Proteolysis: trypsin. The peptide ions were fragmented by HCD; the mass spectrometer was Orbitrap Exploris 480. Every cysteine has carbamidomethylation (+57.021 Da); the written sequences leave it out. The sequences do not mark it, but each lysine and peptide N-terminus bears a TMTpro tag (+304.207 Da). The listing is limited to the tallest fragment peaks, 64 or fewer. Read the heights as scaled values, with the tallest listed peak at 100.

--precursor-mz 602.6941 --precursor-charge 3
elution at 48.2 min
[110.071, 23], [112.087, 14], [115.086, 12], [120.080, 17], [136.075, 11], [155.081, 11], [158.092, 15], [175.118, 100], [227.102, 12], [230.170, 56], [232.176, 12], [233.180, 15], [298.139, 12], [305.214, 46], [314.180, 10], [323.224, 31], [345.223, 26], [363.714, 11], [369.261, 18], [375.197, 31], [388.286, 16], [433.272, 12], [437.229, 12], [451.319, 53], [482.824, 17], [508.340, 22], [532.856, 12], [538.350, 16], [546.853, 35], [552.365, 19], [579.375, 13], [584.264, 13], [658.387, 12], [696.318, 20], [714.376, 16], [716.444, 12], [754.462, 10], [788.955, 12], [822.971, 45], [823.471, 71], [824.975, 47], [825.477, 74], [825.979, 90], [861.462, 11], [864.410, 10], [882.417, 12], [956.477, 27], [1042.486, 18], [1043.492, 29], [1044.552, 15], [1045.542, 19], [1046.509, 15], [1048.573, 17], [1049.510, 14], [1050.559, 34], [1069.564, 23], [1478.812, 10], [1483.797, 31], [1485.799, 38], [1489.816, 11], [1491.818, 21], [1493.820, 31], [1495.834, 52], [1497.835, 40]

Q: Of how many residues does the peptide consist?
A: Number of residues: 10.

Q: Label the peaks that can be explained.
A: 175.118 y1 +R | 375.197 y3 +AE | 714.376 y6 +LPE | 956.477 y8 +NQ | 1069.564 y9 +I | 369.261 b1(2+) +K | 482.824 b3(2+) +IN | 546.853 b4(2+) +Q | 716.444 b7(2+) +LPE | 158.092 y1-NH3 | 584.264 y5-NH3 | 298.139 int(PEA) | 112.087 imm. R-NH3 | 305.214 cleaved tag

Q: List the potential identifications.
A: KINQLPEAER
ID confidence: 0.99

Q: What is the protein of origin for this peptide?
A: Transmembrane protein 126A (TMEM126A, Q9H061), residues 20 to 29.